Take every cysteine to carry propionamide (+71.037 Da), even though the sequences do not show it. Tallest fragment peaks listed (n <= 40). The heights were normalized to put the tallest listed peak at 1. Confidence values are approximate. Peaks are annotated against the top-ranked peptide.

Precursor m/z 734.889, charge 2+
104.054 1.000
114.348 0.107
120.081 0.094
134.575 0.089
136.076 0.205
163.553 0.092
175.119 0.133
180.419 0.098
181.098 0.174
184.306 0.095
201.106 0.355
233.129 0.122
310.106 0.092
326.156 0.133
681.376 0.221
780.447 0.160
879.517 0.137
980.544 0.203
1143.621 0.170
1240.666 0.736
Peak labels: 175.119 is y(1) | 681.376 is y(5) | 780.447 is y(6) | 879.517 is y(7) | 980.544 is y(8) | 1143.621 is y(9) | 1240.666 is y(10) | 326.156 is b(3) | 201.106 is a(2) | 104.054 is immonium M | 120.081 is immonium F | 136.076 is immonium Y
Suggested sequence: MPPYTVVYFPVR
Reliability: 0.99
Other possibilities: none in contention
Modified residues: none
Molecular formula: C72H105N15O16S
Theoretical neutral mass: 1467.7584 Da
Intensity explained: 80%
Bond coverage: 7 of 11
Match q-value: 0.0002
From protein: Glutathione S-transferase P (GSTP1, P09211)
Residues: 1-12
Precursor neutral mass: 1467.763 Da
Residues whose order the peaks leave open: M1-P2, Y8-V11

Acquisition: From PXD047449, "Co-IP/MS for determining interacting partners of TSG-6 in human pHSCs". The sample was taken from Homo sapiens. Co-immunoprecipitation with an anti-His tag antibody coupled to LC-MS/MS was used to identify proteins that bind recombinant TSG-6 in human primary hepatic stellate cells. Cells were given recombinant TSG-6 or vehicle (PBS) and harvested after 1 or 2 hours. Sample conditions: material: primary hepatic stellate cells; treatment: vehicle (PBS); time: 1 h; extract: anti-His tag co-immunoprecipitation. Digested with trypsin. These are HCD spectra acquired on Orbitrap Fusion.